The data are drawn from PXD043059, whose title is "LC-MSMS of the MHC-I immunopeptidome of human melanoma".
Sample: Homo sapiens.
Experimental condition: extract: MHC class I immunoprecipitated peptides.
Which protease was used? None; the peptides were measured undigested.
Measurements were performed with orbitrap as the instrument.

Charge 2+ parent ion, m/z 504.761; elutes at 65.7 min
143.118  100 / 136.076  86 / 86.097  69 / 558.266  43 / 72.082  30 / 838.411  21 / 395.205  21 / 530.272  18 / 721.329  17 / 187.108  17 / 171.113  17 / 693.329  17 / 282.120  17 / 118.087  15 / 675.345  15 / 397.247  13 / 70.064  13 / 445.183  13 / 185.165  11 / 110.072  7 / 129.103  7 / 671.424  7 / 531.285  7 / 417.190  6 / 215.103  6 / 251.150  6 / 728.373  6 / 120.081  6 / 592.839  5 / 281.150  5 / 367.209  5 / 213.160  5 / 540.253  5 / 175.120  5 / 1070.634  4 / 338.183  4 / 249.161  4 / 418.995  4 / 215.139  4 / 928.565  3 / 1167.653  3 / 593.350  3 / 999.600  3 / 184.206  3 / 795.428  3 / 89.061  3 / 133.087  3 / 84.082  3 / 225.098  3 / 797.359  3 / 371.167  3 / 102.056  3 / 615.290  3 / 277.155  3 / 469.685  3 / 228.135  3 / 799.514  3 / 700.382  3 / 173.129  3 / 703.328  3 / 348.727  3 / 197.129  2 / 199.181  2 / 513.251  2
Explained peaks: imm V 72.082, imm L/I 86.097, imm H 110.072, y1 118.087, imm Y 136.076, a2 143.118, b2 171.113, internal SH 225.098, internal LY-CO 249.161, internal HL 251.150, internal LY 277.155, y2 281.150, internal GSH 282.120, internal SHL 338.183, internal GSHL 395.205, internal YGSH 445.183, b6 615.290, y6 675.345, a7 700.382, b7 728.373, y7 838.411
Call: GLYGSHLYV 0.98
Modified residues: none
Elemental formula: C48H69N11O13
Calculated mass: 1007.5076 Da
Backbone bonds with an ion: 5 of 8
Protein match: Methanethiol oxidase (SELENBP1, Q13228)
Residues: 222-230
Protein's organism: Homo sapiens
Precursor neutral mass: 1007.507 Da